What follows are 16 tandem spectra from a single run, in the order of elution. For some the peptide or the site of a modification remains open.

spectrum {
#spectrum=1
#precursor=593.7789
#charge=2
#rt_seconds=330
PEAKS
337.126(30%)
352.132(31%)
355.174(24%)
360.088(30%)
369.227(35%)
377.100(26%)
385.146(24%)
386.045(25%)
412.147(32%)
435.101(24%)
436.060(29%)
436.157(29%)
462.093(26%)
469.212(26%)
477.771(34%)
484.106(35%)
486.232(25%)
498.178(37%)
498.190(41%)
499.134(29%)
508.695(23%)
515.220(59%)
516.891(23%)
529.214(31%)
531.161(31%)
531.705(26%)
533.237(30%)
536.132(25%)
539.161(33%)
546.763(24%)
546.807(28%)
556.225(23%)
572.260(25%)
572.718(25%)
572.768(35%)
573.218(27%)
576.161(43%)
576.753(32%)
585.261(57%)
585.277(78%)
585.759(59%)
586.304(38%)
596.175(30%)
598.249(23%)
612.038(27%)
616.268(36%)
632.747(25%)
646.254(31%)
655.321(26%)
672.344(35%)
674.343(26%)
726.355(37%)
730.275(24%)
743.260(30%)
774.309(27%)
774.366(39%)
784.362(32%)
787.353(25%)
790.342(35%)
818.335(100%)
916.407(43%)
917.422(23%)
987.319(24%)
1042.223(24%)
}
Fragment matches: 369.227 (y3), 672.344 (y6), 787.353 (y7), 916.407 (y8), 515.220 (b4), 646.254 (b5), 818.335 (b7), 655.321 (y6-NH3), 498.190 (b4-NH3), 730.275 (b6-NH3), 790.342 (a7), 585.277 (precursor-NH3^2)
Putative IDs:
1. NREDMTAPPR [high, 90%]
Modified residues: none; Matched intensity: 25%

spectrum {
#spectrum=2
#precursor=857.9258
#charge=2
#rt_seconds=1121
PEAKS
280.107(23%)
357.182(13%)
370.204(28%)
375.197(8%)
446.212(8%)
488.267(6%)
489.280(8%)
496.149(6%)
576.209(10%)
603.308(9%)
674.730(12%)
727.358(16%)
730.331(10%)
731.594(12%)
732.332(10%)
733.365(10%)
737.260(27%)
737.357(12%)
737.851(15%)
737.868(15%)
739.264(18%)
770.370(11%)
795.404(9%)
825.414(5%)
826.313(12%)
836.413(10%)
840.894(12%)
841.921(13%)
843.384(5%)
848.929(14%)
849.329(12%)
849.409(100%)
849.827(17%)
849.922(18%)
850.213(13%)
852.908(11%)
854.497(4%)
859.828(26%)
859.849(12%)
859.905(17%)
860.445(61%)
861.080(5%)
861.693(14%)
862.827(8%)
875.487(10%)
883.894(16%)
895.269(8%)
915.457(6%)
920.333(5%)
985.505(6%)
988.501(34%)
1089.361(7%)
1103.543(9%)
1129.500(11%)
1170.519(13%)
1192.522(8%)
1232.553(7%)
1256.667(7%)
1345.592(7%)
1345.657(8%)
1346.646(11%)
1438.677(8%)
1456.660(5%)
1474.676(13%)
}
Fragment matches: 375.197 (y3), 603.308 (y5), 988.501 (y8), 1103.543 (y9), 1232.553 (y10), 1345.657 (y11), 737.357 (y12^2), 370.204 (b3), 727.358 (b6), 357.182 (y3-H2O), 843.384 (y7-NH3), 1456.660 (y12-NH3), 848.929 (precursor-H2O^2), 849.409 (precursor-NH3^2)
Putative IDs:
1. QLQLEDKQEDLEAR [very high, 99%]
Modified residues: none; Matched intensity: 31%

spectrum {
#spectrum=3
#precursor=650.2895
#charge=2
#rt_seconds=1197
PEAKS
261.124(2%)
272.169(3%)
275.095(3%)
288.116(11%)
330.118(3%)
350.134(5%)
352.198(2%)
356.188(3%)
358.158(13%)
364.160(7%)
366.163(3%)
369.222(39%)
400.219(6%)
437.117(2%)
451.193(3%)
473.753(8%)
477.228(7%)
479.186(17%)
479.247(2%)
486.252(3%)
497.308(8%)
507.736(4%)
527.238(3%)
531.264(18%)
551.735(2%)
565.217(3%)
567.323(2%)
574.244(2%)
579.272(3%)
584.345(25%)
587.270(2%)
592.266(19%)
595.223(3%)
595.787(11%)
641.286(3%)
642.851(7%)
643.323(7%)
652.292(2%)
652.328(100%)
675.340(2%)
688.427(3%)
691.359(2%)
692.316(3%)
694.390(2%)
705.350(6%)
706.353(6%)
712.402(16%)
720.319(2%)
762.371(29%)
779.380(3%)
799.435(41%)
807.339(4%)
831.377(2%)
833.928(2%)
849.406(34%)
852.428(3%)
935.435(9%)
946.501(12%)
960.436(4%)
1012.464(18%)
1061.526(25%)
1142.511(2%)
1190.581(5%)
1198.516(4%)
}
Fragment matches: 364.160 (y3), 479.186 (y4), 592.266 (y5), 705.350 (y6), 762.371 (y7), 849.406 (y8), 1012.464 (y9), 1198.516 (y11), 288.116 (b3), 595.223 (b6), 641.286 (precursor-H2O^2)
Putative IDs:
1. TGEYSGIIDC[Carbamidomethyl]GK [very high, 99%]
Modified residues: carbamidomethylation on C10; Matched intensity: 25%

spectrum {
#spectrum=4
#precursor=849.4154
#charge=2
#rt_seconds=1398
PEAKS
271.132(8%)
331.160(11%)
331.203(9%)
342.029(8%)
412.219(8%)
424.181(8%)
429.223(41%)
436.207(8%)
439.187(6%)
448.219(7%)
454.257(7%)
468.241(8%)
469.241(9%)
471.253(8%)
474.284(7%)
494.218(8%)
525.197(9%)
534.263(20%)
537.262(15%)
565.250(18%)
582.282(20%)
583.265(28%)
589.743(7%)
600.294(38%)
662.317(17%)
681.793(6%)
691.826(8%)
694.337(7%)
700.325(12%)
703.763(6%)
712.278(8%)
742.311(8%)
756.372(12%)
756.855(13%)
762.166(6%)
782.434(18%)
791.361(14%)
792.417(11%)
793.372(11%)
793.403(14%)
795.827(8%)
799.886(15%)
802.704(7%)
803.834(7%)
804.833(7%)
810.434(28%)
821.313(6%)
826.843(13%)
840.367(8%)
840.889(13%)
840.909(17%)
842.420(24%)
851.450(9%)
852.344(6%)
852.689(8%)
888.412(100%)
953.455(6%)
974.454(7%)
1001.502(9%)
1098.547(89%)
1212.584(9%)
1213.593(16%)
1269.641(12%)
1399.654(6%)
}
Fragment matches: 534.263 (y4), 662.317 (y5), 791.361 (y6), 888.412 (y7), 1001.502 (y8), 1098.547 (y9), 1212.584 (y10), 756.372 (y13^2), 799.886 (y14^2), 600.294 (b6), 810.434 (b8), 429.223 (y3-H2O), 468.241 (b5-H2O), 582.282 (b6-H2O), 583.265 (b6-NH3), 792.417 (b8-H2O), 793.403 (b8-NH3), 782.434 (a8), 840.909 (precursor-NH3^2), 742.311 (PEQSYH internal)
Putative IDs:
1. VSLEGNPLPEQSYHK [very high, 99%]
Modified residues: none; Matched intensity: 56%

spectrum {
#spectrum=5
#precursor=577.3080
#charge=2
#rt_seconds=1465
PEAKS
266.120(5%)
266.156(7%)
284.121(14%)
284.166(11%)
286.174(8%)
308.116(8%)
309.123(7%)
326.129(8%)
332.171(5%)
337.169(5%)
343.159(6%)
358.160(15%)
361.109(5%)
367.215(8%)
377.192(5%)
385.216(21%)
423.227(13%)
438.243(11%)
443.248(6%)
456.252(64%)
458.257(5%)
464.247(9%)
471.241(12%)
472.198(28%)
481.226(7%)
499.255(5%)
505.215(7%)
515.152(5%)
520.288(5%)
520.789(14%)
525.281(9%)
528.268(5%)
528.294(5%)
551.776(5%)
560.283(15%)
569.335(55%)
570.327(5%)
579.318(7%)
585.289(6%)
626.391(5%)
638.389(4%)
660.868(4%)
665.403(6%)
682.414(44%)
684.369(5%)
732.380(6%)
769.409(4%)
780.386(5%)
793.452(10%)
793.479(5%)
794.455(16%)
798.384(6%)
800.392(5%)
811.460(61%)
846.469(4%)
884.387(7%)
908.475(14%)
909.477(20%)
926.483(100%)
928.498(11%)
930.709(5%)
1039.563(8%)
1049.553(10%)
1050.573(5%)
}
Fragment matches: 284.166 (y2), 385.216 (y3), 456.252 (y4), 569.335 (y5), 682.414 (y6), 811.460 (y7), 926.483 (y8), 1039.563 (y9), 520.288 (y9^2), 343.159 (b3), 472.198 (b4), 585.289 (b5), 769.409 (b7), 266.156 (y2-H2O), 438.243 (y4-H2O), 665.403 (y6-NH3), 793.452 (y7-H2O), 908.475 (y8-H2O), 326.129 (b3-NH3), 286.174 (LAT internal), 358.160 (LDE internal), 471.241 (LDEL internal)
Putative IDs:
1. NLDELLATHK [very high, 99%]
Modified residues: none; Matched intensity: 62%

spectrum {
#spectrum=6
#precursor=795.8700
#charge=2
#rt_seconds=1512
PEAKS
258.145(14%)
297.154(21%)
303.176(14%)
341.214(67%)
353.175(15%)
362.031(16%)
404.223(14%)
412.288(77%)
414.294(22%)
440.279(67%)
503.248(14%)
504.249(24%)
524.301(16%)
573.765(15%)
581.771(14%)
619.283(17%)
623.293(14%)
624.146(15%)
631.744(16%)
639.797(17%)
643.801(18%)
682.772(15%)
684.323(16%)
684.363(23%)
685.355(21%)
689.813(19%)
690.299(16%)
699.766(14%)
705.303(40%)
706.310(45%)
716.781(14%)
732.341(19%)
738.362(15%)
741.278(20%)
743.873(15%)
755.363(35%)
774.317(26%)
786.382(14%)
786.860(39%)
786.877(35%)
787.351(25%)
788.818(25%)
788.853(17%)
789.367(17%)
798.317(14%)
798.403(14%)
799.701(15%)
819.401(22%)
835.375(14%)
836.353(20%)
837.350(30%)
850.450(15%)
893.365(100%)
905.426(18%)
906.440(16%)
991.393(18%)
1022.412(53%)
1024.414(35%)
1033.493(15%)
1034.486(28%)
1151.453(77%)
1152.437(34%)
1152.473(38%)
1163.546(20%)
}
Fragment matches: 836.353 (y7), 893.365 (y8), 1022.412 (y9), 1151.453 (y10), 682.772 (y12^2), 341.214 (b3), 440.279 (b4), 738.362 (b7-NH3), 412.288 (a4), 786.877 (precursor-H2O^2), 787.351 (precursor-NH3^2)
Putative IDs:
1. LLNVEEGC[Carbamidomethyl]SADEVR [high, 90%]
Modified residues: carbamidomethylation on C8; Matched intensity: 34%

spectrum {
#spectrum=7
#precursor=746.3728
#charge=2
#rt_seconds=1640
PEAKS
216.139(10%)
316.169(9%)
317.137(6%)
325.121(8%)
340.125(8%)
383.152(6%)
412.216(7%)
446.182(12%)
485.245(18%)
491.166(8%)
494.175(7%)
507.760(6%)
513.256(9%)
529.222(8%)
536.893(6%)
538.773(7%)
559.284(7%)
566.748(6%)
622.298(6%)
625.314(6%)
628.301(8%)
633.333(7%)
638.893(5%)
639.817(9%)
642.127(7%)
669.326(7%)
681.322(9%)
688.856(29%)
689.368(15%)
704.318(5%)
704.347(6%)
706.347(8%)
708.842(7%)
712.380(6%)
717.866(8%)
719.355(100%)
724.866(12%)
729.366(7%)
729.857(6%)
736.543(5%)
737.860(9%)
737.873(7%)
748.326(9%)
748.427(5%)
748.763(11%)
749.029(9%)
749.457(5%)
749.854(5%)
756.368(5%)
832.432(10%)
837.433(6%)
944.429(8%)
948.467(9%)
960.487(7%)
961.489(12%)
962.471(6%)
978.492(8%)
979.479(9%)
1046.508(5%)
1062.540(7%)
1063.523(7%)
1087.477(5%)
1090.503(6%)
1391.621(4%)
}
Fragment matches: 485.245 (y3), 622.298 (y4), 719.355 (y5), 832.432 (y6), 961.489 (y7), 1062.540 (y8), 681.322 (y11-NH3^2), 412.216 (b4-H2O), 513.256 (b5-H2O), 756.368 (b7-NH3), 737.873 (precursor-NH3^2), 446.182 (NTTE internal)
Putative IDs:
1. LTNTTEIPHYFR [very high, 99%]
Modified residues: none; Matched intensity: 33%

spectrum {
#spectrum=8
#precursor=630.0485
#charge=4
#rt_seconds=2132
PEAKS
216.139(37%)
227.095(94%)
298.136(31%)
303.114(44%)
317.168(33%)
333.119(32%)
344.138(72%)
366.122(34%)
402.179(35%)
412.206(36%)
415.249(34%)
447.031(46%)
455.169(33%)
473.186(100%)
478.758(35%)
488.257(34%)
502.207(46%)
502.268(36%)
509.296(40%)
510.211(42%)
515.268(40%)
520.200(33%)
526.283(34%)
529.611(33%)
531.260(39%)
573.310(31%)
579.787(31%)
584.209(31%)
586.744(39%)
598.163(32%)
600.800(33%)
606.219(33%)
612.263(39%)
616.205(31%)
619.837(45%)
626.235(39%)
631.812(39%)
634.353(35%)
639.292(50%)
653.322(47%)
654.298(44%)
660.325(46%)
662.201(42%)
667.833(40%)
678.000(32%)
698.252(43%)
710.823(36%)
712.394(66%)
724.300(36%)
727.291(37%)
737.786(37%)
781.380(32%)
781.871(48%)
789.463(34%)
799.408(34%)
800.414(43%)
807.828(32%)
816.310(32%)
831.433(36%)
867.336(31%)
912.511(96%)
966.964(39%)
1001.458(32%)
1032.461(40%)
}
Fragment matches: 712.394 (y6), 912.511 (y8), 667.833 (y12^2), 473.186 (b4), 455.169 (b4-H2O), 612.263 (b11-NH3^2)
Putative IDs:
1. LEDDLNEKPEGYDSLSSVHLEK [low, 60%]

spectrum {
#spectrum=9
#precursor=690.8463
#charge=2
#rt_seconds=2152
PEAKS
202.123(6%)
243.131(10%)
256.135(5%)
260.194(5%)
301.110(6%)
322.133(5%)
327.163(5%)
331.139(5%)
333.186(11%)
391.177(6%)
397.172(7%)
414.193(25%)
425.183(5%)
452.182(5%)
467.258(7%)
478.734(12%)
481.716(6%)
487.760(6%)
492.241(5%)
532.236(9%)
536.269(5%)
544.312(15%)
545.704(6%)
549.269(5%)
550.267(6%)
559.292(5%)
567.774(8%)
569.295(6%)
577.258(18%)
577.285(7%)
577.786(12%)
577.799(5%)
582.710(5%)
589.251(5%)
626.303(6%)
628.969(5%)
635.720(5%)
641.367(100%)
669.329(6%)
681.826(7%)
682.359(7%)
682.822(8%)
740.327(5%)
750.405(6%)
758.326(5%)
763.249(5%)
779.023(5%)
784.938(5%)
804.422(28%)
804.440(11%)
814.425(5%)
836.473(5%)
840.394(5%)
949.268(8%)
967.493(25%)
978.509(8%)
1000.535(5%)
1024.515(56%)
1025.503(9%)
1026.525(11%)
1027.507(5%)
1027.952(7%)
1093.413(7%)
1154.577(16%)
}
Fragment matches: 544.312 (y5), 641.367 (y6), 804.440 (y7), 967.493 (y8), 1024.515 (y9), 414.193 (b4), 577.258 (b5), 740.327 (b6), 397.172 (b4-NH3), 681.826 (precursor-H2O^2), 467.258 (PGQLA internal)
Putative IDs:
1. DLQGYYPGQLAR [high, 90%]
Modified residues: none; Matched intensity: 43%

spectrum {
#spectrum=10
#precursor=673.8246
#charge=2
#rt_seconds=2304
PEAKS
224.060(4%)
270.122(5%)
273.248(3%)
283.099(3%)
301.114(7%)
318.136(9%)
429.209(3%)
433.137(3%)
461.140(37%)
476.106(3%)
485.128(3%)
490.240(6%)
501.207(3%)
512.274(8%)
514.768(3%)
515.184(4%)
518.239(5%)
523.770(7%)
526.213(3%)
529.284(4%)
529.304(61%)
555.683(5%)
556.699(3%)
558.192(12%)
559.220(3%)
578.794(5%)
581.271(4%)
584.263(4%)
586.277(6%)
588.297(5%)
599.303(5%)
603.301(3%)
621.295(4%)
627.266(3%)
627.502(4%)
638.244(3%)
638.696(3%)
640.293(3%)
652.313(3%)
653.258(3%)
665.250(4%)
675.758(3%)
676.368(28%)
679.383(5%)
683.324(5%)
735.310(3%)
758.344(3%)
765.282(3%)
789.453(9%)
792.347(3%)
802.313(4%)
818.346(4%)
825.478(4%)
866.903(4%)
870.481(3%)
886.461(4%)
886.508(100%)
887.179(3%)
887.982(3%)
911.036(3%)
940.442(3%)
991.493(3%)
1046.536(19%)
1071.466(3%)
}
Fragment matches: 529.304 (y5), 676.368 (y6), 789.453 (y7), 886.508 (y8), 1046.536 (y9), 523.770 (y9^2), 301.114 (b3), 461.140 (b4), 558.192 (b5), 818.346 (b7), 512.274 (y5-NH3), 514.768 (y9-H2O^2), 578.794 (y10-H2O^2), 283.099 (b3-H2O), 653.258 (b6-H2O), 518.239 (C[Carbamidomethyl]PLF internal)
Putative IDs:
1. DGQC[Carbamidomethyl]PLFPVTGR [high, 90%]
Modified residues: carbamidomethylation on C4; Matched intensity: 63%

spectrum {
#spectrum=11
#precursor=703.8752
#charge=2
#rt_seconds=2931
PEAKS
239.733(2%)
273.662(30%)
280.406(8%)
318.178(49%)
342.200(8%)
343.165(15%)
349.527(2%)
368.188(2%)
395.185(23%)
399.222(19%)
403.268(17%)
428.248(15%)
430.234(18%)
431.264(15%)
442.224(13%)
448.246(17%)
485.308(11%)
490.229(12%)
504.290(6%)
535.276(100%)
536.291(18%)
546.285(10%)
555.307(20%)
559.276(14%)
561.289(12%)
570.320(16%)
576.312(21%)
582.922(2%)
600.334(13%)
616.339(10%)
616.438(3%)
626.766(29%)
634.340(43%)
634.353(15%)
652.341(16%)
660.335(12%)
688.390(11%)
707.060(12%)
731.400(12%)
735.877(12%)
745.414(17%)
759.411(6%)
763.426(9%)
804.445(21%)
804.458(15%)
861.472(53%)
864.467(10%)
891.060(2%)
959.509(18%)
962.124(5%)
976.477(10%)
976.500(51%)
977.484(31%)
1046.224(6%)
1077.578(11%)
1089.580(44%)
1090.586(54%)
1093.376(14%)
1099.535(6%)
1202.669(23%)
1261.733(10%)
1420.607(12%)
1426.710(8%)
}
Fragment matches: 448.246 (y4), 535.276 (y5), 634.353 (y6), 804.458 (y8), 861.472 (y9), 976.500 (y10), 1089.580 (y11), 1202.669 (y12), 318.178 (b3), 431.264 (b4), 546.285 (b5), 959.509 (b10), 430.234 (y4-H2O), 616.339 (y6-H2O), 536.291 (y11-H2O^2), 403.268 (a4), 342.200 (ILD internal), 399.222 (ILDG internal), 1090.586 (y11 13C)
Putative IDs:
1. GFILDGVAVSTTAR [very high, 99%]
Modified residues: none; Matched intensity: 50%

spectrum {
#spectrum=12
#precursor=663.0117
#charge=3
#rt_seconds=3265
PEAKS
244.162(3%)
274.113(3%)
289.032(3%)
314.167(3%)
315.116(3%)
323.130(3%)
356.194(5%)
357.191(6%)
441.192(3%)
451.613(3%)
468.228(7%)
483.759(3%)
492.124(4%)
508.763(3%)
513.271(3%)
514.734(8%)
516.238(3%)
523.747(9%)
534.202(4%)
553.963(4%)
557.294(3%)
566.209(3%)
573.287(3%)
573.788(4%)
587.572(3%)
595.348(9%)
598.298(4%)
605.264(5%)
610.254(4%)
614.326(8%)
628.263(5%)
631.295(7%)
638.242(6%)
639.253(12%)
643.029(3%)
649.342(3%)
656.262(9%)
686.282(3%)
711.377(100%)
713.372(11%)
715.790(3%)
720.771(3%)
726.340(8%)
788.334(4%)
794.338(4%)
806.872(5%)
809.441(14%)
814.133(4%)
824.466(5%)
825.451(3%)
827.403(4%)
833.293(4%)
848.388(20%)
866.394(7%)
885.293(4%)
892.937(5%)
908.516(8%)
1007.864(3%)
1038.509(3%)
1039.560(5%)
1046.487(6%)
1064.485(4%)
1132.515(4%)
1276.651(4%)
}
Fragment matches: 244.162 (y2), 614.326 (y5), 711.377 (y6), 356.194 (y6^2), 824.466 (y7), 656.262 (b5), 866.394 (b7), 1064.485 (b9), 1276.651 (b11), 638.242 (b5-H2O), 848.388 (b7-H2O), 1046.487 (b9-H2O), 523.747 (b9-H2O^2), 573.287 (b10-H2O^2), 628.263 (a5), 573.788 (b10-H2O^2 13C)
Putative IDs:
1. EPEHYPLPTVLPPLC[Carbamidomethyl]PK [high, 90%]
Modified residues: carbamidomethylation on C15; Matched intensity: 47%
Probable co-eluting peptide: LVRPEVDVMC[Carbamidomethyl]TAFHDNEETFLK (4+), giving 595.348 (b5), 809.441 (b7), 908.516 (b8), 1132.515 (y9)

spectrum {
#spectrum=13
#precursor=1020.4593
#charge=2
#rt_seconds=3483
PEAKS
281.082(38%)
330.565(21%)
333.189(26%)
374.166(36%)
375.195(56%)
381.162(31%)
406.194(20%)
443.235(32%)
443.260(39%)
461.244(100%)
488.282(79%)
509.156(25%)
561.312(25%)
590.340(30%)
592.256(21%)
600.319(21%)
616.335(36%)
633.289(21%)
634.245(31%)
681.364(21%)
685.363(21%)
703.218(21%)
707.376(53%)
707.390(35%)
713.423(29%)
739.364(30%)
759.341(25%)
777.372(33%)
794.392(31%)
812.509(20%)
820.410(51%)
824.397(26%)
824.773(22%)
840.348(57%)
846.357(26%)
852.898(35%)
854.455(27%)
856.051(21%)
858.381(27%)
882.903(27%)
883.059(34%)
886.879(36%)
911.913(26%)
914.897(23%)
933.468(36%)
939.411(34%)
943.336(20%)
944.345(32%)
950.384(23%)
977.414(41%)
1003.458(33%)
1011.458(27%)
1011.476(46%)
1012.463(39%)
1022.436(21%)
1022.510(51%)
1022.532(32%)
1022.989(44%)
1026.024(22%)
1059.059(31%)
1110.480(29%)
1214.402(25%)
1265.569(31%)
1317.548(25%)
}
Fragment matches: 333.189 (y2), 461.244 (y3), 707.376 (y5), 933.468 (y7), 882.903 (y14^2), 375.195 (b3), 488.282 (b4), 616.335 (b5), 443.235 (y3-H2O), 759.341 (b6-NH3), 1011.458 (precursor-H2O^2)
Putative IDs:
1. QFVLQC[Carbamidomethyl]ESDPEFVQWK [high, 90%]
Modified residues: carbamidomethylation on C6; Matched intensity: 24%

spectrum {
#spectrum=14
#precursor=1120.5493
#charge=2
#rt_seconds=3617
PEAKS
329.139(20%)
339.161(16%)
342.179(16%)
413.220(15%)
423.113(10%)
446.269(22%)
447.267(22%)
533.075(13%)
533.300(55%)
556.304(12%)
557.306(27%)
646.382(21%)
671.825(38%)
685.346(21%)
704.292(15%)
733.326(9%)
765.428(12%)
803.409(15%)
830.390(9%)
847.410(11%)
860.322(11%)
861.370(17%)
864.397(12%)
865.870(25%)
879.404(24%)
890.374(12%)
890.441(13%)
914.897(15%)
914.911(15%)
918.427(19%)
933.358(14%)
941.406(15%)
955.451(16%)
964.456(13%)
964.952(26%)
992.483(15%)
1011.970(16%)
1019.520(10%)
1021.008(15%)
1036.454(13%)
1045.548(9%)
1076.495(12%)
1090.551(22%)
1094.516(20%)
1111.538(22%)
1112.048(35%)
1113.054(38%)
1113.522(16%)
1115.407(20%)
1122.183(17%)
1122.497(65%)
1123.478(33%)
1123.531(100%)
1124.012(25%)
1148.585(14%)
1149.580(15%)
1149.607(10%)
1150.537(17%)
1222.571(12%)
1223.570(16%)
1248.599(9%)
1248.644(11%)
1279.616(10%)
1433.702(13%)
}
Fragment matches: 446.269 (y4), 533.300 (y5), 646.382 (y6), 1019.520 (y10), 1090.551 (y11), 1248.644 (y13), 556.304 (b5), 879.404 (b7), 992.483 (b8), 1150.537 (b10), 955.451 (y18-NH3^2), 1011.970 (y19-NH3^2), 861.370 (b7-H2O), 1076.495 (b9-NH3), 1111.538 (precursor-H2O^2), 1112.048 (precursor-NH3^2)
Putative IDs:
1. LSLQNC[Carbamidomethyl]YLTGAGC[Carbamidomethyl]GVLSGTLR [high, 90%]
Modified residues: carbamidomethylation on C6 and carbamidomethylation on C13; Matched intensity: 26%

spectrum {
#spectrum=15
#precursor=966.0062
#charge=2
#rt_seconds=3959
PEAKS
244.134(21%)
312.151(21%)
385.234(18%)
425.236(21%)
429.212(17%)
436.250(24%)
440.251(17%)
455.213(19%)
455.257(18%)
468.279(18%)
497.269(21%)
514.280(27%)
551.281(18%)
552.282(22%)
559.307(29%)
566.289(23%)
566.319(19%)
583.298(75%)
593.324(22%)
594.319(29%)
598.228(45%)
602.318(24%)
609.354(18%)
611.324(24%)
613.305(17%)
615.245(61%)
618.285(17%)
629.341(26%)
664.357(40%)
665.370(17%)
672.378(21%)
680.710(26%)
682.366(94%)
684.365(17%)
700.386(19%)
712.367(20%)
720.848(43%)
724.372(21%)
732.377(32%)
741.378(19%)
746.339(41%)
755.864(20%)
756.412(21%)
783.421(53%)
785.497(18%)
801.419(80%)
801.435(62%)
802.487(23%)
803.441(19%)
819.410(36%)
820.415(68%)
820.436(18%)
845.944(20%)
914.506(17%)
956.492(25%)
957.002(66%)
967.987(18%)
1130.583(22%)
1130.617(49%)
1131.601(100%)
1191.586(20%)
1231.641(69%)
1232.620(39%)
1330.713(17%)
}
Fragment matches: 732.377 (y6), 819.410 (y7), 1130.617 (y10), 1231.641 (y11), 1330.713 (y12), 514.280 (b5), 700.386 (b7), 801.435 (b8), 801.419 (y7-H2O), 914.506 (y8-H2O), 312.151 (b3-H2O), 425.236 (b4-H2O), 583.298 (b6-H2O), 682.366 (b7-H2O), 783.421 (b8-H2O), 957.002 (precursor-H2O^2)
Putative IDs:
1. ELSLASVTPTLSQLTDQK [high, 90%]
Modified residues: none; Matched intensity: 37%

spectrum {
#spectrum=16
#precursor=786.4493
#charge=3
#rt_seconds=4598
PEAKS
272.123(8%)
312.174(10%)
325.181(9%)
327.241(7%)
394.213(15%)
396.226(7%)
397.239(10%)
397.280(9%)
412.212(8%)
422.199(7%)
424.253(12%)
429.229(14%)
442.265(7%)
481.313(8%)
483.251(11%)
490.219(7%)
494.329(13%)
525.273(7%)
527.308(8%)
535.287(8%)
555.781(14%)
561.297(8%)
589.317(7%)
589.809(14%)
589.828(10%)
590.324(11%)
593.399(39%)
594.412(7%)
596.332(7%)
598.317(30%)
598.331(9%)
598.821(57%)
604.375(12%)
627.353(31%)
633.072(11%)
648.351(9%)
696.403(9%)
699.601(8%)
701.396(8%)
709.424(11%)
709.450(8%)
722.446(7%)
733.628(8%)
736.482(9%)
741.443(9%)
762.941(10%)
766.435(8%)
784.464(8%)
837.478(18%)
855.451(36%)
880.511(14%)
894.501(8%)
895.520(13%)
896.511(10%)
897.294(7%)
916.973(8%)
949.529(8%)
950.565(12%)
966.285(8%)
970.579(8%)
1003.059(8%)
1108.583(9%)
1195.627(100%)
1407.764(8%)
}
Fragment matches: 312.174 (y2), 627.353 (y5), 855.451 (y7), 1195.627 (y11), 598.331 (y11^2), 1407.764 (y13), 894.501 (y17^2), 442.265 (b5), 766.435 (b8), 837.478 (b9), 950.565 (b10), 589.317 (y11-H2O^2), 589.809 (y11-NH3^2), 949.529 (y18-H2O^2), 424.253 (b5-H2O), 272.123 (GVD internal), 397.239 (LVPS internal), 397.280 (VALL internal), 429.229 (VDLT internal), 494.329 (PVALL internal), 593.399 (PVALLV internal)
Putative IDs:
1. AGLLSQPVALLVPSGVDLTTLHR [high, 90%]
Modified residues: none; Matched intensity: 46%

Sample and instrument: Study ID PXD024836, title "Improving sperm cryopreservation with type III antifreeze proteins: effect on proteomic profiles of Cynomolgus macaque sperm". The sample: organism: Macaca fascicularis; material: sperm. The proteins underwent trypsin digestion. Instrument used: timsTOF Pro.